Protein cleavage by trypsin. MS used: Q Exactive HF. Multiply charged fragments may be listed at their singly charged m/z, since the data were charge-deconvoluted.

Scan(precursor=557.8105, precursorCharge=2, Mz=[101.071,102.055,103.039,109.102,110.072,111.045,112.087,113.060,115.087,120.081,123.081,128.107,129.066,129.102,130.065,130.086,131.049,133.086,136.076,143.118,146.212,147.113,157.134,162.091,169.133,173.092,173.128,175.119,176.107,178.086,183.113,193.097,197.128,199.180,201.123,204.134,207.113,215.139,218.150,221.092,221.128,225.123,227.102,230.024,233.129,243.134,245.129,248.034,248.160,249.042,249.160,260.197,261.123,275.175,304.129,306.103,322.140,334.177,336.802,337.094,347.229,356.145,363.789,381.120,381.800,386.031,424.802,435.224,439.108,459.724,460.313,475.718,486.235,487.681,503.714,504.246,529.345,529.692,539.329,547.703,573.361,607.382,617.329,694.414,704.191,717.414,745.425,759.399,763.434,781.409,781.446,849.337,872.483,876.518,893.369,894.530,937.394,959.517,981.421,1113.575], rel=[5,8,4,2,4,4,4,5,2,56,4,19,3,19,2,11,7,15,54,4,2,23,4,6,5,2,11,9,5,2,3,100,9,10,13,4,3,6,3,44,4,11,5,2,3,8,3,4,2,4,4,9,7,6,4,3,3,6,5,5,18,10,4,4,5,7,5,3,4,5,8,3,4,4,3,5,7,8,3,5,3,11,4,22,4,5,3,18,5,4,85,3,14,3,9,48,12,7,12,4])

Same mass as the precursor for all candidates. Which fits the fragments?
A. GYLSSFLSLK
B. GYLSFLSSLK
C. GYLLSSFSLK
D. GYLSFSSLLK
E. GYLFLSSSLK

A, that is, GYLSSFLSLK. Per candidate, the matched b and y ions number 10 for A, 8 for B, 7 for C, 8 for D and 7 for E.

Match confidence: very strong, 99%
Annotation: 193.097 a2, 781.446 y7, 120.081 Imm-F, 136.076 Imm-Y, 894.530 y8, 221.092 b2, 147.113 y1, 694.414 y6, 129.102 y1-H2O, 347.229 y3, 201.123 int LS, 173.128 int LS-CO, 607.382 y5, 130.086 y1-NH3, 260.197 y2, 460.313 y4, 334.177 b3, 763.434 y7-H2O, 304.129 int SSF-H2O, 876.518 y8-H2O, 435.224 int LSSF, 183.113 int LS-H2O, 322.140 int SSF